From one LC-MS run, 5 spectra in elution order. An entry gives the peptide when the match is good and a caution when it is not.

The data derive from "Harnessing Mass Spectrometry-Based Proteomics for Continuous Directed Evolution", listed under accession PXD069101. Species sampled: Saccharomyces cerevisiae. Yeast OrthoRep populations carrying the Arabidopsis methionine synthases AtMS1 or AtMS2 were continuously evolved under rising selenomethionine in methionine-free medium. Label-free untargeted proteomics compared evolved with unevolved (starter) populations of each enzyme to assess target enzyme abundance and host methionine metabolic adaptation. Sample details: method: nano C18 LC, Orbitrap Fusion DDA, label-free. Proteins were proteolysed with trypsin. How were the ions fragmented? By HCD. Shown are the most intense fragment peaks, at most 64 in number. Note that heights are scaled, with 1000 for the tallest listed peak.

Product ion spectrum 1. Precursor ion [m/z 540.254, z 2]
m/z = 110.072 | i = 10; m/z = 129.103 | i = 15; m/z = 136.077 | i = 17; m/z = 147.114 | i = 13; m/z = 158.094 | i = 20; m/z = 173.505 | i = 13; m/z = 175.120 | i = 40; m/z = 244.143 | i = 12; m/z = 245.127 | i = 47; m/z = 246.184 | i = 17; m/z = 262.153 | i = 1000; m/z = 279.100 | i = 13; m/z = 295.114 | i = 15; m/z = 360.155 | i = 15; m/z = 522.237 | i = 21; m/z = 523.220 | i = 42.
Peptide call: not identified
Observed mass: 1078.493 Da

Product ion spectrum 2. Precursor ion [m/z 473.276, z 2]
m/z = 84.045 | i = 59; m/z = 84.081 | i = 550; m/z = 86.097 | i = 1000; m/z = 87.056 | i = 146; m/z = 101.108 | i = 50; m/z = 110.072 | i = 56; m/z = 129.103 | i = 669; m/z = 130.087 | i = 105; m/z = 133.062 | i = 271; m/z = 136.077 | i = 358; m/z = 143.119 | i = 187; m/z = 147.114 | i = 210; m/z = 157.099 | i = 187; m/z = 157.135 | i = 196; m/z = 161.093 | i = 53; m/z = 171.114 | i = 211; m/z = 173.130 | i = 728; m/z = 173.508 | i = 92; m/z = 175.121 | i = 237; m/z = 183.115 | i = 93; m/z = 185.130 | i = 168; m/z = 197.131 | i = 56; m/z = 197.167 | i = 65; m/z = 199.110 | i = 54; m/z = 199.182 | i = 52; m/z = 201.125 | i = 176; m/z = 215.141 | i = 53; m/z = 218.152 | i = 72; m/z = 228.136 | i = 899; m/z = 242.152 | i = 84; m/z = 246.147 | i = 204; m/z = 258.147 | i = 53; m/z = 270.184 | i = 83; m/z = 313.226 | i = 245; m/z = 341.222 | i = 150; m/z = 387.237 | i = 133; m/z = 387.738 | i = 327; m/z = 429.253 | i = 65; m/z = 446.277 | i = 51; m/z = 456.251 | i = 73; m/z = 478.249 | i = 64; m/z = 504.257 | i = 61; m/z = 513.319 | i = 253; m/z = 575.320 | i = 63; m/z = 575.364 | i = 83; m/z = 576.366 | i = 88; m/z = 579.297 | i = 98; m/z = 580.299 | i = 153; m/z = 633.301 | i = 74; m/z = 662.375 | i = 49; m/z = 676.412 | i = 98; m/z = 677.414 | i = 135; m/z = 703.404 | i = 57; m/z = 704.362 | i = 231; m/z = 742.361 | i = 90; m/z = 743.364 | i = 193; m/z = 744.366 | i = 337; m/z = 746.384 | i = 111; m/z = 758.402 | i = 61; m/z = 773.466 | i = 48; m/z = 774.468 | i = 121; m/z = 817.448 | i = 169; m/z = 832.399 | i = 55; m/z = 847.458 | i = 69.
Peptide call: KLEELASR
Probability correct: 90%
PTMs: none; Molecular formula: C40H72N12O14; Theoretical neutral mass: 944.5291 Da; Cleavages seen: 5 of 7; Observed mass: 944.537 Da
Labelled peaks: E-H2O immonium at 84.045, K-NH3 immonium at 84.081, L/I immonium at 86.097, a1 at 101.108, y1 at 175.121, y4-NH3 at 429.253, y4 at 446.277, y5 at 575.320, y6 at 704.362, y7 at 817.448

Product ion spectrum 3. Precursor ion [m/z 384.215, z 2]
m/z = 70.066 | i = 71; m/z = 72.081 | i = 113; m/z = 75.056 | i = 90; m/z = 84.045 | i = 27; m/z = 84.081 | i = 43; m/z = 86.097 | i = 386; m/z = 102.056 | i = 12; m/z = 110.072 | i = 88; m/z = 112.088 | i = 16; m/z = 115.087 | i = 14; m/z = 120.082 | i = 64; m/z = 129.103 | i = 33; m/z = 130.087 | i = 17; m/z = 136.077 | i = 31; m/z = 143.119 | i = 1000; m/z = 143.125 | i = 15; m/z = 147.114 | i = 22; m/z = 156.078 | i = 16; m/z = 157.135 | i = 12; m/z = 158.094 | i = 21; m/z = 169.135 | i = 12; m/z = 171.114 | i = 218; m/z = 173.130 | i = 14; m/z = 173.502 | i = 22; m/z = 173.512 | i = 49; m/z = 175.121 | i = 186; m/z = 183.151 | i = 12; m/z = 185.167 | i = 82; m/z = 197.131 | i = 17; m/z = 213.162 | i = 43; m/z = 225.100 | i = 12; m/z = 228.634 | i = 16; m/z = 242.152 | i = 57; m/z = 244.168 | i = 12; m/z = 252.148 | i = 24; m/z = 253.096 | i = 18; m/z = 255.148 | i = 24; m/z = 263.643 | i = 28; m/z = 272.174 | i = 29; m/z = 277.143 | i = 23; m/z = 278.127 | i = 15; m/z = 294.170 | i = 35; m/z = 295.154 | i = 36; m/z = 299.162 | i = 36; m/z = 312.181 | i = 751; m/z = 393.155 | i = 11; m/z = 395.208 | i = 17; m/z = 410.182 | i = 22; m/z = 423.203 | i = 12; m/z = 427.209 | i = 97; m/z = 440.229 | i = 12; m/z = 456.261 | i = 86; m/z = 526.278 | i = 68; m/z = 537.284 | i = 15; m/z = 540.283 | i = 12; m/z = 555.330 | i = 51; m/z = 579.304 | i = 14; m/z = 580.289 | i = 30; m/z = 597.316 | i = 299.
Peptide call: GIAVDHR
Probability correct: 98%
PTMs: none; Molecular formula: C32H54N12O10; Theoretical neutral mass: 766.4086 Da; Cleavages seen: 5 of 6; Observed mass: 766.415 Da
Labelled peaks: V immonium at 72.081, L/I immonium at 86.097, H immonium at 110.072, R-NH3 immonium at 112.088, a2 at 143.119, y1-NH3 at 158.094, b2 at 171.114, y1 at 175.121, int. DH-CO at 225.100, b3 at 242.152, int. DH at 253.096, y4++ at 263.643, y2-H2O at 294.170, y2-NH3 at 295.154, y5++ at 299.162, y2 at 312.181, y3-NH3 at 410.182, int. AVDH at 423.203, y3 at 427.209, y4 at 526.278, y5-H2O at 579.304, y5-NH3 at 580.289, y5 at 597.316

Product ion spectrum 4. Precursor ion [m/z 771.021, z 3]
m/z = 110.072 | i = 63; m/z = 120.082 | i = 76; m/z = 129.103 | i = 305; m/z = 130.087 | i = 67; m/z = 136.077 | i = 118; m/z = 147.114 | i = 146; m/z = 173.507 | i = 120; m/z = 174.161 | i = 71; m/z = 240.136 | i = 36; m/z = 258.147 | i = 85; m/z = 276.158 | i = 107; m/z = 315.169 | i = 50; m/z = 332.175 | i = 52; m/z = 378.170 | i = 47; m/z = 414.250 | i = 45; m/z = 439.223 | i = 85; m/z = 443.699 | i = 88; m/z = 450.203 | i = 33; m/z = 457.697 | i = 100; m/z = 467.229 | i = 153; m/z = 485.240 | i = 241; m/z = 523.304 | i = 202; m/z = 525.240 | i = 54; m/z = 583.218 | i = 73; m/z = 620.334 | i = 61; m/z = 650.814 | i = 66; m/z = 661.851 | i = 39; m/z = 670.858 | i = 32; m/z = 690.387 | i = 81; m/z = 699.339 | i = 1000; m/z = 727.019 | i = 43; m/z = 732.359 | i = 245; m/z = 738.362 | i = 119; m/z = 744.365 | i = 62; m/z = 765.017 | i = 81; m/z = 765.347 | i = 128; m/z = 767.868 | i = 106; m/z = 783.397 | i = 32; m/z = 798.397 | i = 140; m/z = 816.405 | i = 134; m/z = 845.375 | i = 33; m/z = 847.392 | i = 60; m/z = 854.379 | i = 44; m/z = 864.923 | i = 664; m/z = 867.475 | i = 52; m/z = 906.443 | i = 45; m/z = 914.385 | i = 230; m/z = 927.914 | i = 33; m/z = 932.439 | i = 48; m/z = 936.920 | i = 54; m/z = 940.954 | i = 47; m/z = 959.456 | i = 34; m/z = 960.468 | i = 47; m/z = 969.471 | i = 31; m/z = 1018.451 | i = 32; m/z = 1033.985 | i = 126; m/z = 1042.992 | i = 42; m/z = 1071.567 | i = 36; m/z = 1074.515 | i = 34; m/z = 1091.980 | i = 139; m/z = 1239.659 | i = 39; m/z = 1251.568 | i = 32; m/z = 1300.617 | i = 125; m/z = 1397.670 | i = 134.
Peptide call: KGEST(ph)PPHPPENLSSSFYEK
Probability correct: 99%
PTMs: phosphorylation on T5; Molecular formula: C99H148N25O37P; Theoretical neutral mass: 2310.0206 Da; Cleavages seen: 12 of 19; Observed mass: 2310.041 Da
Labelled peaks: H immonium at 110.072, F immonium at 120.082, y1-H2O at 129.103, y1-NH3 at 130.087, Y immonium at 136.077, y1 at 147.114, y2-H2O at 258.147, y2 at 276.158, b3 at 315.169, int. PPH at 332.175, y3 at 439.223, b8++ at 457.697, b5-H3PO4 at 485.240, b5 at 583.218, y11++ at 650.814, y12++ at 699.339, parent-H3PO4+++ at 738.362, parent-H2O+++ at 765.017, parent-NH3+++ at 765.347, y13++ at 767.868, y7 at 847.392, b16-H2O++ at 854.379, y15++ at 864.923, y16-H3PO4++ at 906.443, b8 at 914.385, b17-H2O++ at 927.914, b17++ at 936.920, y8 at 960.468, b18-H3PO4++ at 969.471, b18++ at 1018.451, b19-H3PO4++ at 1033.985, y19-H3PO4++ at 1042.992, y9 at 1074.515, y19++ at 1091.980, y11 at 1300.617, y12 at 1397.670

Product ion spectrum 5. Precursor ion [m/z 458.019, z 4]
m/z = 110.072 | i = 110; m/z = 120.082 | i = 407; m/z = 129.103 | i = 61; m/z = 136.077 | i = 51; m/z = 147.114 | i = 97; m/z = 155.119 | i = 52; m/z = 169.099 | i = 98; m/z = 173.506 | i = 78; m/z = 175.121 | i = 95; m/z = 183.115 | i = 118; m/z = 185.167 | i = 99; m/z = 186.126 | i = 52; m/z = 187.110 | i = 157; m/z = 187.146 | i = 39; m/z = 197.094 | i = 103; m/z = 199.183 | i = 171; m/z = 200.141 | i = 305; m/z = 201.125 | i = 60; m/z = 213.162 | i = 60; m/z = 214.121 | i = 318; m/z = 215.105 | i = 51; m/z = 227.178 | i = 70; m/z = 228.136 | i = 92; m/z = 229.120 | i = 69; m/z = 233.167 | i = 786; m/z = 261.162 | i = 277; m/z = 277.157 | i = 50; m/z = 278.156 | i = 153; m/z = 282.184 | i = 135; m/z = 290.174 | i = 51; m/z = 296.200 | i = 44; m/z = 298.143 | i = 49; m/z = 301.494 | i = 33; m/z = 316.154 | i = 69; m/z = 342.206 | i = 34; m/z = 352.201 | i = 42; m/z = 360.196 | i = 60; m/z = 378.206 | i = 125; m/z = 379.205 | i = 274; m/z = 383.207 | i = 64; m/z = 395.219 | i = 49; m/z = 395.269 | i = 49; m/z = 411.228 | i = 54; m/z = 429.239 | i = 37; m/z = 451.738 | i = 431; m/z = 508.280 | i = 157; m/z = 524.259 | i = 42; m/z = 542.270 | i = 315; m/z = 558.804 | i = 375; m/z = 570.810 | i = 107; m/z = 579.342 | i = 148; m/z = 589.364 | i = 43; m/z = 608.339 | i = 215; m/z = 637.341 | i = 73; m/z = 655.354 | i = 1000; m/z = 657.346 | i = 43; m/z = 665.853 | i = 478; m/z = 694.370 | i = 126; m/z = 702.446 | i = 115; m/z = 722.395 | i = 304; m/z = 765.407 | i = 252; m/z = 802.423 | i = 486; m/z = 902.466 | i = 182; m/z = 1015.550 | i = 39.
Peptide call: not identified
Observed mass: 1828.047 Da